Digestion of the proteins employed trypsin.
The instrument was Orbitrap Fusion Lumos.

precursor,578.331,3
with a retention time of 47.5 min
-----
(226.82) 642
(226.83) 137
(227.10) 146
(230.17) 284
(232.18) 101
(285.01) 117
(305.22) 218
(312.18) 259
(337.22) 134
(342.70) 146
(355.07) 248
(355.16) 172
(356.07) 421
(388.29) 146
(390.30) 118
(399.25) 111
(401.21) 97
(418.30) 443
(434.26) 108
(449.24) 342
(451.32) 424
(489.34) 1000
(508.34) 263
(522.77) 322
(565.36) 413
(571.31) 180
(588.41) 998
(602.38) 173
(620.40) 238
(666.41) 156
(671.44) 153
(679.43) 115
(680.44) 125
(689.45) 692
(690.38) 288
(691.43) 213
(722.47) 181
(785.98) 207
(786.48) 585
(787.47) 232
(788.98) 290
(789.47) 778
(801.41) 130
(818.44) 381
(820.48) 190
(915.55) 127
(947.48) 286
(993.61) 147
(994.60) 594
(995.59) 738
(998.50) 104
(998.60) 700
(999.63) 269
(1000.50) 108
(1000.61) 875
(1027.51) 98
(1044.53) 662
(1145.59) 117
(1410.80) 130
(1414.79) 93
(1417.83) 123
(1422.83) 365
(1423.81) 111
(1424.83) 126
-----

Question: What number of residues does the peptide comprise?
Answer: Peptide length = 12 residues.

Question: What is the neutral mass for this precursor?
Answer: The expression (m/z − 1.00728) × 3 evaluates to 1731.971 Da.

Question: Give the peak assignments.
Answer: y2 = 312.18, y3 = 449.24, y5 = 690.38, y6 = 818.44, y7 = 947.48, y8 = 1044.53, y8 2+ = 522.77, y9 = 1145.59, b1 = 418.30, b2 = 489.34, b3 = 588.41, b4 = 689.45, b6 = 915.55, y6-NH3 = 801.41, y6-NH3 2+ = 401.21, y8-NH3 = 1027.51, b4-H2O = 671.44, a1 = 390.30, int(PEQ) = 355.16, whole tag = 305.22

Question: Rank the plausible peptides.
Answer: [TMTpro]-IAVTPEQLQHHR, confident, 99%

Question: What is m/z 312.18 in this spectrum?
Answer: m/z 312.18: y2, the last 2 residues (HR), charge 1+.

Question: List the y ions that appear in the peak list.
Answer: y2, y3, y5, y6, y7, y8 and y9.

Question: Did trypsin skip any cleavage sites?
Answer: Missed sites: 0.